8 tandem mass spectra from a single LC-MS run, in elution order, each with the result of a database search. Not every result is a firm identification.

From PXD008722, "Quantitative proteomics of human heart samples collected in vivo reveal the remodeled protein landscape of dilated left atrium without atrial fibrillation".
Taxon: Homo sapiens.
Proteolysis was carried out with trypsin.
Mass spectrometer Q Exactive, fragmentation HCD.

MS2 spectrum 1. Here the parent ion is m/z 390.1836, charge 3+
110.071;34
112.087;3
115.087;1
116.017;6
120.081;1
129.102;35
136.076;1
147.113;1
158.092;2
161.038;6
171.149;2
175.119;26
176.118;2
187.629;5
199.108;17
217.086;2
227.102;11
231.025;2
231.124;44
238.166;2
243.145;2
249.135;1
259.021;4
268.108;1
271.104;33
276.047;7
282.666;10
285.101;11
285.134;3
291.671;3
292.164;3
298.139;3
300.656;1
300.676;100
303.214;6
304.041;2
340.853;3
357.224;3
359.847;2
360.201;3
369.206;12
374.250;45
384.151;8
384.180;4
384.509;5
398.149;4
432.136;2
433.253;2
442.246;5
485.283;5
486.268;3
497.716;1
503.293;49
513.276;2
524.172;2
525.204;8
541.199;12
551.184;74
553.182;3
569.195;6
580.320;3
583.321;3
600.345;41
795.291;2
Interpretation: C[Pyro-carbamidomethyl]C[Carbamidomethyl]KHPEAKR
Conf.: 90%
Monoisotopic mass: 1167.5277 Da; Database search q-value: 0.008; Protein's organism: Homo sapiens; Stretches of unproven order: C1-C2
Annotated peaks:
| m/z | ion |
|---|---|
| 110.071 | H immonium |
| 112.087 | R-NH3 immonium |
| 116.017 | a1 |
| 158.092 | y1-NH3 |
| 175.119 | y1 |
| 187.629 | y3++ |
| 199.108 | PE-CO internal |
| 227.102 | PE internal |
| 243.145 | y4-H2O++ |
| 276.047 | a2 |
| 285.101 | b4++ |
| 291.671 | y5-H2O++ |
| 292.164 | y5-NH3++ |
| 298.139 | PEA internal |
| 300.676 | y5++ |
| 303.214 | y2 |
| 304.041 | b2 |
| 357.224 | y3-NH3 |
| 360.201 | y6-H2O++ |
| 369.206 | y6++ |
| 374.250 | y3 |
| 384.180 | prec-H2O+++ |
| 384.509 | prec-NH3+++ |
| 398.149 | b6++ |
| 432.136 | b3 |
| 433.253 | y7++ |
| 485.283 | y4-H2O |
| 486.268 | y4-NH3 |
| 497.716 | b8++ |
| 503.293 | y4 |
| 541.199 | a4 |
| 551.184 | b4-H2O |
| 569.195 | b4 |
| 583.321 | y5-NH3 |
| 600.345 | y5 |
| 795.291 | b6 |

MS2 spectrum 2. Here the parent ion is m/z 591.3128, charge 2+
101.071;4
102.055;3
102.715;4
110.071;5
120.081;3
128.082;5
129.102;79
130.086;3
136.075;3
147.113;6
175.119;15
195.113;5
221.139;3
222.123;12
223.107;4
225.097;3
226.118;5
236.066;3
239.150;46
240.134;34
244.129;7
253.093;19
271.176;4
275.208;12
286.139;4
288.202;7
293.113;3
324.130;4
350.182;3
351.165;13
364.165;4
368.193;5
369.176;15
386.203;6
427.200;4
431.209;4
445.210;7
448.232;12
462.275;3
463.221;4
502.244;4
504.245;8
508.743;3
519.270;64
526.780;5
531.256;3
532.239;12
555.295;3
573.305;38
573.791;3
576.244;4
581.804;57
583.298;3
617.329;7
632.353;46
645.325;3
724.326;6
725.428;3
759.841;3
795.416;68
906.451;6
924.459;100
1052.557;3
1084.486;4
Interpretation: QKEYIAC[Carbamidomethyl]LR picked at isotope +1
Conf.: 99%
Elemental formula: C51H85N15O15S; Monoisotopic mass: 1179.6070 Da; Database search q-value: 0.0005; Protein's organism: Homo sapiens; Stretches of unproven order: none
Annotated peaks:
| m/z | ion |
|---|---|
| 101.071 | a1 |
| 102.055 | E immonium |
| 136.075 | Y immonium |
| 175.119 | y1 |
| 239.150 | b2-H2O |
| 240.134 | b2-NH3 |
| 271.176 | y2-NH3 |
| 288.202 | y2 |
| 293.113 | EY internal |
| 368.193 | b3-H2O |
| 369.176 | b3-NH3 |
| 386.203 | b3 |
| 431.209 | y3-NH3 |
| 448.232 | y3 |
| 502.244 | y4-NH3 |
| 519.270 | y4 |
| 526.780 | y8++ |
| 531.256 | b4-H2O |
| 532.239 | b4-NH3 |
| 581.804 | prec-H2O++ |
| 632.353 | y5 |
| 645.325 | b5-NH3 |
| 795.416 | y6 |
| 906.451 | y7-H2O |
| 924.459 | y7 |
| 1052.557 | y8 |

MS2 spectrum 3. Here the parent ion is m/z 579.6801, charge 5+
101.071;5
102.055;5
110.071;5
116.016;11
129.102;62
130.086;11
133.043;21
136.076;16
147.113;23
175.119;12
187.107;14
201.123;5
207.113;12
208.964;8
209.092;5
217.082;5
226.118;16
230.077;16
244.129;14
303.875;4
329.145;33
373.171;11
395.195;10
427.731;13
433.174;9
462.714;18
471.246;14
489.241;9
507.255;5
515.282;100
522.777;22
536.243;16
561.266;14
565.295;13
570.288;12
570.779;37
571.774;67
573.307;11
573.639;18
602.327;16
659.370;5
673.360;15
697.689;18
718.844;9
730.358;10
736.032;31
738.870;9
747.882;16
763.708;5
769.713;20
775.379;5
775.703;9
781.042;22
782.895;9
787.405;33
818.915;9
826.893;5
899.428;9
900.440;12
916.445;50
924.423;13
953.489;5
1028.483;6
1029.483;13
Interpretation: VNDVC[Carbamidomethyl]TN[Deamidated]GQDLIKKNNHHEENISSK
Conf.: 75%
Annotated peaks:
| m/z | ion |
|---|---|
| 101.071 | Q immonium |
| 102.055 | E immonium |
| 110.071 | H immonium |
| 129.102 | y1-H2O |
| 130.086 | y1-NH3 |
| 133.043 | C(cam) immonium |
| 147.113 | y1 |
| 329.145 | b3 |
| 697.689 | y18+++ |
| 718.844 | y12++ |
| 736.032 | y19+++ |
| 769.713 | y20+++ |
| 782.895 | y13++ |
| 899.428 | b16-NH3++ |
| 953.489 | y16++ |

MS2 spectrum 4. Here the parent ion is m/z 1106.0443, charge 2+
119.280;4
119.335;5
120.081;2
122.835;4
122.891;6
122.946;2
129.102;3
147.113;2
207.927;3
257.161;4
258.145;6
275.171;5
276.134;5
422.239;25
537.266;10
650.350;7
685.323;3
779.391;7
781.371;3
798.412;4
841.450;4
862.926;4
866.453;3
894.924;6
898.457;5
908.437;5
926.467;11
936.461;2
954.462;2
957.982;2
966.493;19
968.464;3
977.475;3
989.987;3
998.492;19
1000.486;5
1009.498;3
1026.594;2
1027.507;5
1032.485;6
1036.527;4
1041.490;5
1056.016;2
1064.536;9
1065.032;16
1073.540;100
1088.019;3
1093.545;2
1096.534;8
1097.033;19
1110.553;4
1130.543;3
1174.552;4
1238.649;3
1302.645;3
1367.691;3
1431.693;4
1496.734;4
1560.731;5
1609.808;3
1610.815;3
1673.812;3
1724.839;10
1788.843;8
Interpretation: VDAENRLQTM[Oxidation]KEELDFQK picked at isotope +1
Conf.: 99%
Elemental formula: C93H152N26O34S; Monoisotopic mass: 2209.0685 Da; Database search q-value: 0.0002; Protein's organism: Homo sapiens; Stretches of unproven order: A3-E4, N5-R6
Annotated peaks:
| m/z | ion |
|---|---|
| 120.081 | F immonium |
| 129.102 | y1-H2O |
| 147.113 | y1 |
| 257.161 | y2-H2O |
| 258.145 | a3 |
| 275.171 | y2 |
| 276.134 | FQ internal |
| 422.239 | y3 |
| 537.266 | y4 |
| 650.350 | y5 |
| 685.323 | b6 |
| 779.391 | y6 |
| 798.412 | b7 |
| 866.453 | y14-CH4SO++ |
| 894.924 | b15++ |
| 898.457 | y14++ |
| 908.437 | y7 |
| 926.467 | b8 |
| 954.462 | y15-NH3++ |
| 966.493 | y16-CH4SO++ |
| 968.464 | b16++ |
| 989.987 | y16-NH3++ |
| 998.492 | y16++ |
| 1009.498 | b9-H2O |
| 1027.507 | b9 |
| 1032.485 | b17++ |
| 1036.527 | y8 |
| 1056.016 | y17++ |
| 1073.540 | prec-CH4SO++ |
| 1096.534 | prec-H2O++ |
| 1097.033 | prec-NH3++ |
| 1110.553 | b10-CH4SO |
| 1174.552 | b10 |
| 1238.649 | b11-CH4SO |
| 1302.645 | b11 |
| 1367.691 | b12-CH4SO |
| 1431.693 | b12 |
| 1496.734 | b13-CH4SO |
| 1560.731 | b13 |
| 1609.808 | b14-CH4SO |
| 1610.815 | b14-CH4SO iso1 |
| 1673.812 | b14 |
| 1724.839 | b15-CH4SO |
| 1788.843 | b15 |

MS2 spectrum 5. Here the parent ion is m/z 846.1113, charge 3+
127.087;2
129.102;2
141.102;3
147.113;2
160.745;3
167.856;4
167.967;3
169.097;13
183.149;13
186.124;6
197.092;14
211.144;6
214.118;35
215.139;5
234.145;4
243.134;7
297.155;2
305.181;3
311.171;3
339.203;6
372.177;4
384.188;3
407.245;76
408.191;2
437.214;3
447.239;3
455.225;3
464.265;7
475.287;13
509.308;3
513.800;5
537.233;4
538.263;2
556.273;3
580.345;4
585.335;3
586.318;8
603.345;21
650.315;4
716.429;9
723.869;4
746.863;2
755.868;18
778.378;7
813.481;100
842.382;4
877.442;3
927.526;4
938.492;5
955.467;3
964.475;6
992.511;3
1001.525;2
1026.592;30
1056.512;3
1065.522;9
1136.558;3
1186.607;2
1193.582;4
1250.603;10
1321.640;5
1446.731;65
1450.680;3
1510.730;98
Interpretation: VNTSALQKIAADM[Oxidation]SNIIENLDTR picked at isotope +3
Conf.: 45%
Annotated peaks:
| m/z | ion |
|---|---|
| 186.124 | a2 |
| 197.092 | b2-NH3 |
| 214.118 | b2 |
| 297.155 | b3-H2O |
| 384.188 | b4-H2O |
| 455.225 | b5-H2O |
| 513.800 | b10++ |
| 586.318 | b6 |
| 723.869 | b14++ |
| 1026.592 | b10 |
| 1321.640 | y11 |
| 1446.731 | b14 |

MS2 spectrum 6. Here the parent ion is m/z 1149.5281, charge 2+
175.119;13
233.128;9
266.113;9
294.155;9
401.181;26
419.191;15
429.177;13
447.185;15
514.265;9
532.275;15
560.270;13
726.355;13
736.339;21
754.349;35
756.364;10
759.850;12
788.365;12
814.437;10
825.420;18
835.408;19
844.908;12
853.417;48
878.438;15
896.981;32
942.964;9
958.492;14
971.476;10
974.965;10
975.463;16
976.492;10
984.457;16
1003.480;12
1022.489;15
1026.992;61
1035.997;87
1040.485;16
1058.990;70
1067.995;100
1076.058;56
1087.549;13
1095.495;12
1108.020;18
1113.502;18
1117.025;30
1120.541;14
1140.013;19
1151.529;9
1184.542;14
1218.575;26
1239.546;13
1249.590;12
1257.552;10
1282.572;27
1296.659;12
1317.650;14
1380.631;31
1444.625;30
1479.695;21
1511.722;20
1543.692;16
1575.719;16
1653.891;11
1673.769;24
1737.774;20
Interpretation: unassigned

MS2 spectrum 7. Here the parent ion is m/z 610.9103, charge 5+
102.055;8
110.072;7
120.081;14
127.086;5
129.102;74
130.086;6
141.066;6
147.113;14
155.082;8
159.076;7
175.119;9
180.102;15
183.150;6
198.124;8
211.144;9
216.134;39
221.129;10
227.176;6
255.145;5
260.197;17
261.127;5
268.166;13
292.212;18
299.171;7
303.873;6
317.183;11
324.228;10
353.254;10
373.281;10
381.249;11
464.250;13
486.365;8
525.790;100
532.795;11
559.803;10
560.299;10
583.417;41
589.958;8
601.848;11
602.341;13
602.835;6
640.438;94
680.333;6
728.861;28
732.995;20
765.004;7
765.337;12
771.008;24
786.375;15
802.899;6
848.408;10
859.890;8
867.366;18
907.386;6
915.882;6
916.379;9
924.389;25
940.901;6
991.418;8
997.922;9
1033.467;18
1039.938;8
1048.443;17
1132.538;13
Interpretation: SKTFPAC[Carbamidomethyl]DGSHNKHNELTGDNVGPLILK picked at isotope +1
Conf.: 90%
Elemental formula: C131H209N39O43S; Monoisotopic mass: 3048.5087 Da; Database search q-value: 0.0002; Protein's organism: Homo sapiens; Stretches of unproven order: S1-K2, P5-D20
Annotated peaks:
| m/z | ion |
|---|---|
| 102.055 | E immonium |
| 110.072 | H immonium |
| 120.081 | F immonium |
| 129.102 | y1-H2O |
| 130.086 | y1-NH3 |
| 147.113 | y1 |
| 198.124 | b2-H2O |
| 216.134 | b2 |
| 260.197 | y2 |
| 268.166 | GPL internal |
| 292.212 | y5++ |
| 299.171 | b3-H2O |
| 317.183 | b3 |
| 324.228 | PLI internal |
| 373.281 | y3 |
| 381.249 | GPLI internal |
| 464.250 | b4 |
| 486.365 | y4 |
| 583.417 | y5 |
| 640.438 | y6 |
| 732.995 | b20+++ |
| 771.008 | b21+++ |

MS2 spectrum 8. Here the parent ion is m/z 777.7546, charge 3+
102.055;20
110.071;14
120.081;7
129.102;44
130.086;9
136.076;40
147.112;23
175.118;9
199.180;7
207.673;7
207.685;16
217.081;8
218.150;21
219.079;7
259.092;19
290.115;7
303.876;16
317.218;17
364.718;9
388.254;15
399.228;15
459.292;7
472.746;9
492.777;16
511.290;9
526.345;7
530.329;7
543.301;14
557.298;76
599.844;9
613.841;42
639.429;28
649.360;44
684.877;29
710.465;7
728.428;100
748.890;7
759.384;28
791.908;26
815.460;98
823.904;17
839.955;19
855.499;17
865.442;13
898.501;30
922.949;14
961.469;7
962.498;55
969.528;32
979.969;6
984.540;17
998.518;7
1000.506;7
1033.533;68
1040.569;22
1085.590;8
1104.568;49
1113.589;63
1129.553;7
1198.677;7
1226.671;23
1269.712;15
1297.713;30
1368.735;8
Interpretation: RKGAILSEEELAAM[Oxidation]SPTAAAVAK picked at isotope +1
Conf.: 99%
Elemental formula: C99H172N28O34S; Monoisotopic mass: 2329.2311 Da; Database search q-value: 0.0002; Protein's organism: Homo sapiens; Stretches of unproven order: R1-I5, S7-E8, P16-T17
Annotated peaks:
| m/z | ion |
|---|---|
| 102.055 | E immonium |
| 129.102 | y1-H2O |
| 130.086 | y1-NH3 |
| 147.112 | y1 |
| 217.081 | SE internal |
| 218.150 | y2 |
| 219.079 | AM[Oxidation] internal |
| 259.092 | EE internal |
| 290.115 | AAM[Oxidation] internal |
| 317.218 | y3 |
| 364.718 | y8++ |
| 388.254 | y4 |
| 399.228 | y9-H2O++ |
| 459.292 | y5 |
| 472.746 | y10-H2O++ |
| 492.777 | b9++ |
| 511.290 | PTAAAV internal |
| 526.345 | b5 |
| 530.329 | y6 |
| 557.298 | b10++ |
| 613.841 | b11++ |
| 639.429 | b6 |
| 649.360 | b12++ |
| 684.877 | b13++ |
| 728.428 | y8 |
| 815.460 | y9 |
| 855.499 | b8 |
| 898.501 | y10-CH4SO |
| 962.498 | y10 |
| 969.528 | y11-CH4SO |
| 984.540 | b9 |
| 998.518 | b20-H2O++ |
| 1033.533 | y11 |
| 1040.569 | y12-CH4SO |
| 1085.590 | a10 |
| 1104.568 | y12 |
| 1113.589 | b10 |
| 1198.677 | a11 |
| 1226.671 | b11 |
| 1269.712 | a12 |
| 1297.713 | b12 |
| 1368.735 | b13 |